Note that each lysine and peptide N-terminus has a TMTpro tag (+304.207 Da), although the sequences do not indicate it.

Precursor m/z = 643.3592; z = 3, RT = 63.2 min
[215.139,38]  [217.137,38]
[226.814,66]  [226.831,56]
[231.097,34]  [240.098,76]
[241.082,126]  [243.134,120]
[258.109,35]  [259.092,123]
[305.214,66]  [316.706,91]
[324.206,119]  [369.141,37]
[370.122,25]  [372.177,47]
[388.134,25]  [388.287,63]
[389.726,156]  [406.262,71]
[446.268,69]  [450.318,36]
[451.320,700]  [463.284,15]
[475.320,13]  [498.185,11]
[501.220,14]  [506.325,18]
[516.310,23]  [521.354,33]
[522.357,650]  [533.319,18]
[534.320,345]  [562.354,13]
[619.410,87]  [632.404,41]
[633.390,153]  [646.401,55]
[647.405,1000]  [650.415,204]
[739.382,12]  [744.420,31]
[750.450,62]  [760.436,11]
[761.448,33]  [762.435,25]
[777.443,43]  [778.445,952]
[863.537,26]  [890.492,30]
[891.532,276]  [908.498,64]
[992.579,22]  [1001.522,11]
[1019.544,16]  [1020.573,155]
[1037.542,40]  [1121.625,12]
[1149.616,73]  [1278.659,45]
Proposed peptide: TQLMLEEEQAK
How sure: confident, 99%
Formula: C71[13C]14H144N16[15N]4O27S; Monoisotopic mass: 1927.0582 Da; Precursor error: -1.2 ppm; Cleavages seen: 10 of 10; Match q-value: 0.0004; Source protein: Putative serine/threonine protein phosphatase (Bd2641, Q6MJX5); Position in protein: 174-184; Protein's organism: Bdellovibrio bacteriovorus; Order taken from the database: none
Fragment assignments:
m/z 451.320: y_1
m/z 522.357: y_2
m/z 650.415: y_3
m/z 908.498: y_5
m/z 1037.542: y_6
m/z 406.262: b_1
m/z 534.320: b_2
m/z 647.405: b_3
m/z 778.445: b_4
m/z 891.532: b_5
m/z 1020.573: b_6
m/z 1149.616: b_7
m/z 1278.659: b_8
m/z 632.404: y_3-H2O
m/z 633.390: y_3-NH3
m/z 761.448: y_4-H2O
m/z 762.435: y_4-NH3
m/z 890.492: y_5-H2O
m/z 516.310: b_2-H2O
m/z 760.436: b_4-H2O
m/z 506.325: a_2
m/z 619.410: a_3
m/z 750.450: a_4
m/z 863.537: a_5
m/z 992.579: a_6
m/z 1121.625: a_7
m/z 215.139: LE-CO internal
m/z 231.097: EE-CO internal
m/z 240.098: EQ-H2O internal
m/z 241.082: EE-H2O internal
m/z 243.134: LE internal
m/z 258.109: EQ internal
m/z 259.092: EE internal
m/z 370.122: EEE-H2O internal
m/z 372.177: LEE internal
m/z 388.134: EEE internal
m/z 501.220: LEEE internal
m/z 305.214: whole tag

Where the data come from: The sample is from Bdellovibrio bacteriovorus HD100. Experimental condition: strain: HD100 and K-12 MG1655; material: cell pellet; genotype: wild type; medium: Ca/HEPES buffer. Enzyme used for proteolysis: trypsin. Recorded on Orbitrap Fusion Lumos.